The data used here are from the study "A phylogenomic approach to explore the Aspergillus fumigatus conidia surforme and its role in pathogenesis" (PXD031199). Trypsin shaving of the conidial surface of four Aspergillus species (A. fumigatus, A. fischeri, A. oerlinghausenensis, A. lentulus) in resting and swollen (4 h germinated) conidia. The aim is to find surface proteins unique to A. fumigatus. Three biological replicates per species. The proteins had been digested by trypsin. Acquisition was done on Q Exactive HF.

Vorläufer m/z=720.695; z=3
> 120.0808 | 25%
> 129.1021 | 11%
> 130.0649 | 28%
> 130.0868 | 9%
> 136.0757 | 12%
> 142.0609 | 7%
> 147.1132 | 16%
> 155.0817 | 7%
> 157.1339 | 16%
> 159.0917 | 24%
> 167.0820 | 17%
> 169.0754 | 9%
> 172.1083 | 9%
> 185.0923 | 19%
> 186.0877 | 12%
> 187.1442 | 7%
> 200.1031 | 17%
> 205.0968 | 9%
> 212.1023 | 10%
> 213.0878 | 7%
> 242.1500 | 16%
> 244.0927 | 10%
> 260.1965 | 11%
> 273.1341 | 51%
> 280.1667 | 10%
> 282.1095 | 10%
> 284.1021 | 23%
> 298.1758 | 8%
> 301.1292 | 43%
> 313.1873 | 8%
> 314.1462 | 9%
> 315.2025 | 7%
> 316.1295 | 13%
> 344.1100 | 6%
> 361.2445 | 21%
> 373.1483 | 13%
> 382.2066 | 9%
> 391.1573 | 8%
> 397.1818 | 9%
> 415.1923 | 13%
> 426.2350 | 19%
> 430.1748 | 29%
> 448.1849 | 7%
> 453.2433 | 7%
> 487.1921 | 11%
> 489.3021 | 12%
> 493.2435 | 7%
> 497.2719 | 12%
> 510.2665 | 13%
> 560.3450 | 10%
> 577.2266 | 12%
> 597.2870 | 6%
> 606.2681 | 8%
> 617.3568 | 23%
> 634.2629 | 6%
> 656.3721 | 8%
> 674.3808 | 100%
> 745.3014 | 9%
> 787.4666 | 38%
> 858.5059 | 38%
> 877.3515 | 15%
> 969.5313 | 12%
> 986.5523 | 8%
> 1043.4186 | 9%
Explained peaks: 147.1132 = y1, 260.1965 = y2, 361.2445 = y3, 489.3021 = y4, 560.3450 = y5, 617.3568 = y6, 674.3808 = y7, 787.4666 = y8, 858.5059 = y9, 986.5523 = y10, 301.1292 = b2, 430.1748 = b3, 487.1921 = b4, 634.2629 = b5, 877.3515 = b8, 129.1021 = y1-H2O, 130.0868 = y1-NH3, 656.3721 = y7-H2O, 969.5313 = y10-NH3, 284.1021 = b2-NH3, 745.3014 = b7-NH3, 1043.4186 = b10-H2O, 273.1341 = a2, 606.2681 = a5, 167.0820 = internal PS-H2O, 172.1083 = internal QA-CO, 185.0923 = internal PS, 186.0877 = internal GGA, 200.1031 = internal QA, 205.0968 = internal GF, 213.0878 = internal DP, 242.1500 = internal LQ, 244.0927 = internal GAD, 280.1667 = internal PSL-H2O, 298.1758 = internal PSL, 313.1873 = internal LQA, 314.1462 = internal GGAQ, 316.1295 = internal WE, 373.1483 = internal WEG, 426.2350 = internal PSLQ, 497.2719 = internal PSLQA, 120.0808 = imm. F, 159.0917 = imm. W
Likeliest peptide: NWEGFGADPSLQAIGGAQTIK (0.99)
Modifications: none | Elemental formula: C96H146N26O31 | Theoretical neutral mass: 2159.0647 Da | Share of listed intensity explained: 79% | Cleavages seen: 15 of 20 | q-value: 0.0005 | Neutral mass: 2159.063 Da | Residues whose order the peaks leave open: N1-W2, G6-D8, P9-L11